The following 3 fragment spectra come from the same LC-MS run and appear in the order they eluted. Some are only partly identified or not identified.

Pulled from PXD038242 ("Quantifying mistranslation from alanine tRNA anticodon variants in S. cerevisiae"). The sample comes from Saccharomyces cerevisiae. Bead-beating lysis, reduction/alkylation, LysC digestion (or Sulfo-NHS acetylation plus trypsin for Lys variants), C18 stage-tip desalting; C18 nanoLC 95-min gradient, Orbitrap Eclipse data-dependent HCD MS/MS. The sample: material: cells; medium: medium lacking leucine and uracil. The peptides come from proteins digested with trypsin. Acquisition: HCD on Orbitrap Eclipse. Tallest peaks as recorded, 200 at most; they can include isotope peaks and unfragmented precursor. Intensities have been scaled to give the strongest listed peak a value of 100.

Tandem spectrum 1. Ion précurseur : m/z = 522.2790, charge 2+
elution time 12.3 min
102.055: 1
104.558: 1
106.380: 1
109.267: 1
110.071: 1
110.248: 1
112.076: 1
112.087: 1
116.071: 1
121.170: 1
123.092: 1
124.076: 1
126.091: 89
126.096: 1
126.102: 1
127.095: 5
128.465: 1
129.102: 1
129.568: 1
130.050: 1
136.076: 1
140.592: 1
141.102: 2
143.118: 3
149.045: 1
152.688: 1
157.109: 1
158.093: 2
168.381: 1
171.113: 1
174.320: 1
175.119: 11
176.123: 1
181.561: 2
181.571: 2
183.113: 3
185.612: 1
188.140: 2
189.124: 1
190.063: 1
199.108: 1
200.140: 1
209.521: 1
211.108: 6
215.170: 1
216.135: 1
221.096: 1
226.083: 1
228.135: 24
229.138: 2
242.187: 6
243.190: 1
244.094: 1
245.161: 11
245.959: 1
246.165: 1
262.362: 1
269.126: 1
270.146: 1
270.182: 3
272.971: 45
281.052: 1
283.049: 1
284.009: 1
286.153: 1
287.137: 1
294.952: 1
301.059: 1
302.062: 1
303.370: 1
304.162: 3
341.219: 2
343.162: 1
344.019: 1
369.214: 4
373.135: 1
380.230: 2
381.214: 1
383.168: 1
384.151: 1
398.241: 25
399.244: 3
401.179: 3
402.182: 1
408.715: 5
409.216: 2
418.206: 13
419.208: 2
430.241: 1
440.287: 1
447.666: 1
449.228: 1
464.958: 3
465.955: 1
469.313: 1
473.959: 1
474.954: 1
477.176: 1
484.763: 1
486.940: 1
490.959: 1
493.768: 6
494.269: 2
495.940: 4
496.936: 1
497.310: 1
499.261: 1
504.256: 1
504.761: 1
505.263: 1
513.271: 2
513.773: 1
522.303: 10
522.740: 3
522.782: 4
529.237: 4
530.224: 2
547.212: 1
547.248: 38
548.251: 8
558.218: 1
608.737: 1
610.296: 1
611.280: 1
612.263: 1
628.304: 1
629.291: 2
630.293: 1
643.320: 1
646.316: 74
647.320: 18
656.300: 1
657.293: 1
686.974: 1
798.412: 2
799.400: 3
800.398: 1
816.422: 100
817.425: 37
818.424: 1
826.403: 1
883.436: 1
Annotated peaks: nothing assigned
Sequence: unassigned

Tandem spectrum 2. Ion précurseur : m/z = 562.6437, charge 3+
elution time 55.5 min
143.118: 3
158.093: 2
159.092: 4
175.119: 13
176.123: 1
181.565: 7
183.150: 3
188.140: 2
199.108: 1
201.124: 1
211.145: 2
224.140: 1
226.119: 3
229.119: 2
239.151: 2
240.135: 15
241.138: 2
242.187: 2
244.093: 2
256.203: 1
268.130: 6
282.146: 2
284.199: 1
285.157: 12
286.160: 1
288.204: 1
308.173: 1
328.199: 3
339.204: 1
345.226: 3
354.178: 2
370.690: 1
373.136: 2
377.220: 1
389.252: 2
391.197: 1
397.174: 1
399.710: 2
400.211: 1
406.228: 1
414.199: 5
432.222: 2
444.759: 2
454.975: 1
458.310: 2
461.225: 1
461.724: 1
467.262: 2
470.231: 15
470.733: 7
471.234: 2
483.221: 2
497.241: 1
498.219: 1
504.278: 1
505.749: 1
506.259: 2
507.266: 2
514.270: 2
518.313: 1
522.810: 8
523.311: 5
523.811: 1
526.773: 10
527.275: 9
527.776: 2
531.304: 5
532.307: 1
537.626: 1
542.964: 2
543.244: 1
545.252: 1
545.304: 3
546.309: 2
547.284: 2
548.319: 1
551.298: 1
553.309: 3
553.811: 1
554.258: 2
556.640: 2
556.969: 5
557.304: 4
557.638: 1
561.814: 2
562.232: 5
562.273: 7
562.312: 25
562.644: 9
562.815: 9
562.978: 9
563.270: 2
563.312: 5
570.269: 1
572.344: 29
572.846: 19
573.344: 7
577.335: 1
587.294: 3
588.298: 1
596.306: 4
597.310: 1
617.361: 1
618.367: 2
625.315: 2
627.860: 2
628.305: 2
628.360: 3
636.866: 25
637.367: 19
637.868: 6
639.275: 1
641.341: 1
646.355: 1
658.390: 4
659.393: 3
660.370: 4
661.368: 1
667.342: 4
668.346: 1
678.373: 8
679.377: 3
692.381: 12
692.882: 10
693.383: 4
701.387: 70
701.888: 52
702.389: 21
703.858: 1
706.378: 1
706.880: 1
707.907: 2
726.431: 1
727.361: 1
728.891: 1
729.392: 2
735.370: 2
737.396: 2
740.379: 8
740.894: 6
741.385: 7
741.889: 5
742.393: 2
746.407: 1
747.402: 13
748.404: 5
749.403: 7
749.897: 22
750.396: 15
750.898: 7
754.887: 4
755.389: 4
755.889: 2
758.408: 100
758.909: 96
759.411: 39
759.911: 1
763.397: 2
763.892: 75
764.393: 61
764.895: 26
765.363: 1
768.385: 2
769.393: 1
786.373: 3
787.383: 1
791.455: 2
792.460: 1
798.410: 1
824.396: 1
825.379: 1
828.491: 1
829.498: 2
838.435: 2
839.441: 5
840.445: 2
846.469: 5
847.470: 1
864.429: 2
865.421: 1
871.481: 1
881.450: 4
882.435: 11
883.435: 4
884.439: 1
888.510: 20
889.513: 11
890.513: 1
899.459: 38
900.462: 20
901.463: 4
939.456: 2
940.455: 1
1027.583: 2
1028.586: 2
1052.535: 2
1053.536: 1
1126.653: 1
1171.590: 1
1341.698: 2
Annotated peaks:
y1 +R 175.119
y2 +K(+42.01) 345.226
y3 +W 531.304
y4 +F 678.373
y5 +I 791.455
y6 +P 888.510
y6++ 444.759
y7++ +R 522.810
y8++ +V 572.344
y9++ +E 636.866
y10++ +E 701.387
y11++ +N 758.408
b2 +K(+42.01)N 285.157
b3 +E 414.199
b4 +E 543.244
b6 +VR 798.410
b6++ 399.710
b10 1341.698
y1-NH3 158.093
y2-NH3 328.199
y6-NH3 871.481
y7-NH3 1027.583
y8-NH3 1126.653
y9-H2O++ 627.860
y10-H2O++ 692.381
y11-H2O++ 749.403
y11-NH3++ 749.897
b2-NH3 268.130
b3-NH3 397.174
b6-NH3++ 391.197
b11-H2O++ 747.402
a1 143.118
parent-H2O+++ 556.640
parent-NH3+++ 556.969
parent+++ 562.644
int(PI-CO) 183.150
int(EV-CO) 201.124
int(PI) 211.145
int(EV) 229.119
int(NE) 244.093
int(NEE) 373.136
immonium W 159.092
y1 isotope 176.123
b2 isotope 286.160
b6++ isotope 400.211
y7++ isotope 523.311
y7++ 2nd isotope 523.811
y3 isotope 532.307
parent-NH3+++ isotope 557.304
parent-NH3+++ 2nd isotope 557.638
parent+++ isotope 562.978
parent+++ 2nd isotope 563.312
y8++ isotope 572.846
y8++ 2nd isotope 573.344
y9-H2O++ isotope 628.360
y9++ isotope 637.367
y9++ 2nd isotope 637.868
y4 isotope 679.377
y10-H2O++ isotope 692.882
y10-H2O++ 2nd isotope 693.383
y10++ isotope 701.888
y10++ 2nd isotope 702.389
y11-NH3++ isotope 750.396
y11-NH3++ 2nd isotope 750.898
y11++ isotope 758.909
y11++ 2nd isotope 759.411
y11++ 3rd isotope 759.911
y5 isotope 792.460
y6 isotope 889.513
y6 2nd isotope 890.513
y7-NH3 isotope 1028.586
Sequence: K(+42.01)NEEVRPIFWK(+42.01)R - 90%
Chemical formula: C78H120N22O20
Calculated mass: 1684.9049 Da
Intensity explained: 57%
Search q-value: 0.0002
Source protein: Methylenetetrahydrofolate reductase 2 (MET13, P53128)

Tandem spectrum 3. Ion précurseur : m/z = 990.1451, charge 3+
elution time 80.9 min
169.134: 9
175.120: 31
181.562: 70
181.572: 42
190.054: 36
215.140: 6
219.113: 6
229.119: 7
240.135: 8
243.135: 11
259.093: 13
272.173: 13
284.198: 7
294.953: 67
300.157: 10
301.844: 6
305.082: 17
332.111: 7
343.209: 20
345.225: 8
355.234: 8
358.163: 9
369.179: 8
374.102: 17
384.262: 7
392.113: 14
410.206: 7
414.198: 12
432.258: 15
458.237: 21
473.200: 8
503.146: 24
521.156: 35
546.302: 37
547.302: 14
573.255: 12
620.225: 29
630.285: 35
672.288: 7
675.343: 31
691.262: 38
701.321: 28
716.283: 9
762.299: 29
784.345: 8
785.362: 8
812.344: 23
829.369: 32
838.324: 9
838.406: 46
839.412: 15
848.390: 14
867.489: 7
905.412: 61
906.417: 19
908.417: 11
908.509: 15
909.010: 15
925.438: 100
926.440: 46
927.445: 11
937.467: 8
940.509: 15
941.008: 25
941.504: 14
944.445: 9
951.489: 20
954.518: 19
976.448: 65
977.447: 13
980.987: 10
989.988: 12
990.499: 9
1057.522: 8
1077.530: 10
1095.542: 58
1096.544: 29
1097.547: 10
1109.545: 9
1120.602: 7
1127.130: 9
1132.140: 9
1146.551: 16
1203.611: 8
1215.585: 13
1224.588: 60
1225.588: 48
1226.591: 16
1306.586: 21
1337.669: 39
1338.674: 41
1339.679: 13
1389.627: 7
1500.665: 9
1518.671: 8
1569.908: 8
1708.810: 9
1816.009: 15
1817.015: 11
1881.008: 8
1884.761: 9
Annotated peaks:
y1 +R 175.120
y2 +K(+42.01) 345.225
y3 +S 432.258
y4 +N 546.302
y5 +E 675.343
y6 +Y 838.406
y7 +S 925.438
y8 +K(+42.01) 1095.542
y9 +E 1224.588
y10 +L 1337.669
b5 473.200
b7 +EN 716.283
b8 +I 829.369
b14 1389.627
b15 +E 1518.671
y7-NH3 908.417
y8-H2O 1077.530
b8-NH3 812.344
b15-H2O 1500.665
int(VEE) 358.163
y4 isotope 547.302
y6 isotope 839.412
y7 isotope 926.440
y7 2nd isotope 927.445
y8 isotope 1096.544
y8 2nd isotope 1097.547
y9 isotope 1225.588
y9 2nd isotope 1226.591
y10 isotope 1338.674
y10 2nd isotope 1339.679
Sequence: ANTGEENISSGTVEEILEK(+42.01)SYENSK(+42.01)R - 90%
Chemical formula: C123H198N34O51
Calculated mass: 2967.3945 Da
Intensity explained: 39%
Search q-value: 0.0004
Source protein: Sphingoid long chain base kinase 4 (LCB4, Q12246)